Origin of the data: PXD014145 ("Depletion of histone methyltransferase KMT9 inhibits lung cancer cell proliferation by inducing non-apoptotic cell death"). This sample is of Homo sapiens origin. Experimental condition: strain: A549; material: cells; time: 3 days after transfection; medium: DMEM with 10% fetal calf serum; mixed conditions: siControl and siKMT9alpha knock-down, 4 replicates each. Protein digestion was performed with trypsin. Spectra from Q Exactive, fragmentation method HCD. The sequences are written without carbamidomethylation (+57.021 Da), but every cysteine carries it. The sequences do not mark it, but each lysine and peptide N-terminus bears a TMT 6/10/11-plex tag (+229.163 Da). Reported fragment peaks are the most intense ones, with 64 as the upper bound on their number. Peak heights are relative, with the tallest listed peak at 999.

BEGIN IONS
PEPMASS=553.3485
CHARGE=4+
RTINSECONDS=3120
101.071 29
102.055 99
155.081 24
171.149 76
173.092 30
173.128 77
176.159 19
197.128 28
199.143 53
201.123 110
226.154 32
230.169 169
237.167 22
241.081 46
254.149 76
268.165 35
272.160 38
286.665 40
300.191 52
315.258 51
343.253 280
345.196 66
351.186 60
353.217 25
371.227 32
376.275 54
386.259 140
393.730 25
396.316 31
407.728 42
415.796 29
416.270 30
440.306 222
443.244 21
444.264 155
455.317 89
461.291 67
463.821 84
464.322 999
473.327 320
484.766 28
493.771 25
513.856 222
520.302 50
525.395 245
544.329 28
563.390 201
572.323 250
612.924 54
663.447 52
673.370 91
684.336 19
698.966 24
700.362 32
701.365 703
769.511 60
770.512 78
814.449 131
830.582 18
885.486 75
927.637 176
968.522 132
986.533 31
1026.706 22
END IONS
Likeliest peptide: DVQEIATVVVPKPK
Confidence in the match: 99%
Chemical formula: C93[13C]12H179N20[15N]3O27; Mass error: -0.2 ppm; Share of listed intensity explained: 74%; Bonds covered: 13 of 13; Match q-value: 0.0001; Protein's organism: Homo sapiens; Measured neutral mass: 2209.365 Da; Order taken from the database: none
Fragment matches: 376.275 -> y1, 473.327 -> y2, 237.167 -> y2^2, 830.582 -> y3, 415.796 -> y3^2, 927.637 -> y4, 464.322 -> y4^2, 1026.706 -> y5, 513.856 -> y5^2, 563.390 -> y6^2, 612.924 -> y7^2, 663.447 -> y8^2, 698.966 -> y9^2, 345.196 -> b1, 444.264 -> b2, 572.323 -> b3, 701.365 -> b4, 814.449 -> b5, 885.486 -> b6, 986.533 -> b7, 455.317 -> y2-H2O, 684.336 -> b4-NH3, 968.522 -> b7-H2O, 416.270 -> a2, 544.329 -> a3, 673.370 -> a4, 155.081 -> int(AT-H2O), 171.149 -> int(VV-CO), 173.092 -> int(AT), 173.128 -> int(TV-CO), 197.128 -> int(VP), 199.143 -> int(VV), 201.123 -> int(TV), 254.149 -> int(ATV-H2O), 272.160 -> int(ATV), 300.191 -> int(TVV), 371.227 -> int(ATVV), 101.071 -> immonium Q, 102.055 -> immonium E, 230.169 -> cleaved tag